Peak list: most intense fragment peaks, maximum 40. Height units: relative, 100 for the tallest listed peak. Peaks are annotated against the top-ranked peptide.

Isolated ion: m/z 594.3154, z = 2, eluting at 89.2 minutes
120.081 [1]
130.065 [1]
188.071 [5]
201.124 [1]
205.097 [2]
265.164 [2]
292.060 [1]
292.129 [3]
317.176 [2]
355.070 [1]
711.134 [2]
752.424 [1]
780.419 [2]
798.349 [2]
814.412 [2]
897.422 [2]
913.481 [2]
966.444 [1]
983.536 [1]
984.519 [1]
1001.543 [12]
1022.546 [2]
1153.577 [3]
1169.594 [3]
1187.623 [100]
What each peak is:
- 205.10: y1
- 1001.54: y8
- 983.54: b8
- 814.41: y6-NH3
- 913.48: y7-NH3
- 984.52: y8-NH3
- 1187.62: precursor
Interpretation: WAVGRRWAW
Posterior probability: 90%
Calculated monoisotopic mass: 1186.6148 Da | Explained intensity: 77% | Backbone bonds with an ion: 2 of 8 | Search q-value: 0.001 | Protein: Sigma non-opioid intracellular receptor 1 (SIGMAR1, Q99720) | Residues: 3-11 | Organism: Homo sapiens | Order not fixed by the main ion series: A2-A8

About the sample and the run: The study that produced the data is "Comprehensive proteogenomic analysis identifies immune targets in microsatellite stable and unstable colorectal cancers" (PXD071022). This sample is of Homo sapiens origin. Experimental condition: material: primary tumor tissue (large intestine); clinical group: colorectal adenocarcinoma; extract: HLA class I peptides (W6/32 immunoprecipitation). Sample preparation did not include digestion with a protease. MS/MS acquired on Orbitrap Ascend.